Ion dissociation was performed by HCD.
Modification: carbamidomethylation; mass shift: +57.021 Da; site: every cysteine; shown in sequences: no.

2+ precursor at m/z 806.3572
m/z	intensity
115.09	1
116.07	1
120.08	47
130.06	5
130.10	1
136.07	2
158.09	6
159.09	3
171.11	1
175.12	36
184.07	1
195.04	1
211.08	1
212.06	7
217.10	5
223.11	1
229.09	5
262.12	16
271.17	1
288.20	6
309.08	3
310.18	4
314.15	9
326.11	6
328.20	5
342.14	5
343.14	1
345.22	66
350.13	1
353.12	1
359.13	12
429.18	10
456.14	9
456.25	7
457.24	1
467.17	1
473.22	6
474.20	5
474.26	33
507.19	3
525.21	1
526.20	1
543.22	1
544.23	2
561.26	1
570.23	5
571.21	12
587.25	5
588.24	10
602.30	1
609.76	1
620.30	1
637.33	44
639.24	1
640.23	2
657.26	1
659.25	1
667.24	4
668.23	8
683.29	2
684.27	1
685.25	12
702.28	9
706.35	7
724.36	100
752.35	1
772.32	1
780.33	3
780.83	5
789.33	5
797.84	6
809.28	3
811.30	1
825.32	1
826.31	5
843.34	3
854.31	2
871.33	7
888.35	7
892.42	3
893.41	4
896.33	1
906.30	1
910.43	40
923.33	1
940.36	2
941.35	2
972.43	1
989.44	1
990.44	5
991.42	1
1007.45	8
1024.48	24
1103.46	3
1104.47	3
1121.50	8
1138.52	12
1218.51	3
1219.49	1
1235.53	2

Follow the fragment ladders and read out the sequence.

The precursor ion (m/z 806.3572, charge 2+) has a neutral mass of 1610.700 Da.

We read the y series from the C-terminus, starting from water plus a proton (19.018):
y1 175.12: +156.10 = R
y2 288.20: +113.08 = L/I
y3 345.22: +57.02 = G
y4 474.26: +129.04 = E
y5 637.33: +163.07 = Y
y6 724.36: +87.03 = S
y7 910.43: +186.07 = W
y8 1024.48: +114.05 = N
y9 1138.52: +114.04 = N
Remaining mass between the last y ion and MH+: 473.19 = an unassigned stretch

b series, read from the N-terminus, beginning at a proton (1.007):
b(n) 474.20: +473.19 = an unassigned stretch
b(n) 588.24: +114.04 = N
b(n) 702.28: +114.04 = N
b(n) 888.35: +186.07 = W

These steps get as far as <gap 473.19>NNWSYEGLR, leaving the gaps open. Each L may be isoleucine.

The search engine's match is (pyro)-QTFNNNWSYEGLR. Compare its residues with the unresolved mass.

473.19 Da is (pyro)-QTFN, whose residues add up to 473.191.
Calculated mass 1610.711 Da; observed 1610.700 Da.

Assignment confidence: 0.99
Assigned peaks: immonium F (120.08), immonium Y (136.07), y1-NH3 (158.09), immonium W (159.09), internal-GL (171.11), y1 (175.12), internal-NN (229.09), internal-FN (262.12), y2-NH3 (271.17), y2 (288.20), y3-NH3 (328.20), b3-H2O (342.14), y3 (345.22), internal-YEG (350.13), y4-H2O (456.25), y4-NH3 (457.24), b4 (474.20), y4 (474.26), b5-H2O (570.23), b5-NH3 (571.21), b5 (588.24), y5-NH3 (620.30), y5 (637.33), b6-H2O (684.27), b6-NH3 (685.25), b6 (702.28), y6-H2O (706.35), y6 (724.36), prec-NH3²⁺ (797.84), b7-NH3 (871.33), b7 (888.35), y7-H2O (892.42), y7-NH3 (893.41), y7 (910.43), y8-NH3 (1007.45), y8 (1024.48), y9-NH3 (1121.50), y9 (1138.52), y10-NH3 (1235.53)